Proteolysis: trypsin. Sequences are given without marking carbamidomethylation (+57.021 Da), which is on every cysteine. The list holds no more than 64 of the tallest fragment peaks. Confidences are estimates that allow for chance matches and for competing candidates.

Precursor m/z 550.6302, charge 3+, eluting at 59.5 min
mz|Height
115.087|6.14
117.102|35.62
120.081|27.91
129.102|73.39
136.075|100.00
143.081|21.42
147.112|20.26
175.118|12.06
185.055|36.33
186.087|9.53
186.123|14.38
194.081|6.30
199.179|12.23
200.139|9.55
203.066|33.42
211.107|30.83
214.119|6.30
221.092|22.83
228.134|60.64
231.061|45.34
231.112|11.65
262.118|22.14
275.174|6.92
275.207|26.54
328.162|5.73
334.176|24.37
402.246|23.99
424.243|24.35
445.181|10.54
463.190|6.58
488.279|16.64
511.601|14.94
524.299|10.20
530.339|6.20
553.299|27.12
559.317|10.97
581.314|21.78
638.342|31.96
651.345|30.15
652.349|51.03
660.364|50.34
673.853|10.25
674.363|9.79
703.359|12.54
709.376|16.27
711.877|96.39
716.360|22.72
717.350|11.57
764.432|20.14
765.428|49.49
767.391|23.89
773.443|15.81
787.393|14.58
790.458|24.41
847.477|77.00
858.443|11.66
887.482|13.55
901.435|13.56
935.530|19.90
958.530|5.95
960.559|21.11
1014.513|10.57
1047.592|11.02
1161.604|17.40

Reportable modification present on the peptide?
Negative.

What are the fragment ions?
mz,ion
175.118,y(1)
402.246,y(4)
530.339,y(5)
790.458,y(7)
847.477,y(8)
424.243,y(8)++
960.559,y(9)
1047.592,y(10)
524.299,y(10)++
638.342,y(12)++
711.877,y(13)++
228.134,b(2)
703.359,y(13)-NH3++
767.391,y(14)-NH3++
211.107,b(2)-NH3
200.139,a(2)
186.123,KG internal
262.118,FN internal
463.190,FNNS internal
120.081,immonium F
136.075,immonium Y

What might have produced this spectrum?
VQFNNSIGPYKGGLR, confident

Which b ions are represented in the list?
b2.

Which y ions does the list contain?
y1, y4, y5, y7, y8, y9, y10, y12 and y13.

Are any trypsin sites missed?
1: after K11.